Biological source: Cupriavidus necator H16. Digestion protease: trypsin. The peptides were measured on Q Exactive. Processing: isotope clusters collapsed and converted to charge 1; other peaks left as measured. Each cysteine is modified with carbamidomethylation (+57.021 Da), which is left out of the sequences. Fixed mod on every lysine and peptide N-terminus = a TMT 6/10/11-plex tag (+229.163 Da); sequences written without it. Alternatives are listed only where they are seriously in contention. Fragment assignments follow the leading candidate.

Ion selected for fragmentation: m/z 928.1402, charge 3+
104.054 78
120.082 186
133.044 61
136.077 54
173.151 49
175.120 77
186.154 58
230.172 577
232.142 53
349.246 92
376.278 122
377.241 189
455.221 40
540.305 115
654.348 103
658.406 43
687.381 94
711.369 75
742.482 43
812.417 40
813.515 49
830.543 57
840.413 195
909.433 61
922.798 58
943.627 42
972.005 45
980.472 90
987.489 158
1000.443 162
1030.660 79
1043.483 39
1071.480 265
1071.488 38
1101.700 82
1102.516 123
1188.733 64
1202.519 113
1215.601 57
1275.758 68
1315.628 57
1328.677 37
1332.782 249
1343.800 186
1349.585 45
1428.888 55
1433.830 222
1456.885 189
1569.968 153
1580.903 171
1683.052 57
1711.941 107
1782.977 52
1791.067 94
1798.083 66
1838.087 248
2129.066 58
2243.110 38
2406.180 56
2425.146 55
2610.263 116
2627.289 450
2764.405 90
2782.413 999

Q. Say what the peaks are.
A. 104.054 is Imm-M; 120.082 is Imm-F; 133.044 is Imm-C(cam); 136.077 is Imm-Y; 230.172 is whole tag; 349.246 is a1; 376.278 is y1; 377.241 is b1; 540.305 is b2; 654.348 is b3; 711.369 is b4; 742.482 is y4-17; 812.417 is a5; 813.515 is y5-17; 830.543 is y5; 840.413 is b5; 943.627 is y6; 972.005 is y16^2; 1000.443 is b6; 1030.660 is y7; 1043.483 is a7; 1071.480 is b7; 1101.700 is y8; 1188.733 is y9; 1202.519 is b8; 1275.758 is y10; 1332.782 is y11; 1349.585 is b9; 1433.830 is y12; 1580.903 is y13; 1711.941 is y14; 1782.977 is y15; 2129.066 is y18; 2243.110 is y19; 2406.180 is y20; 2782.413 is precursor

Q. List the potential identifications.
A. FYNGECAMFTGSSASLANIRK
Est. probability: 99%

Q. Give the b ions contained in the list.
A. b1, b2, b3, b4, b5, b6, b7, b8 and b9.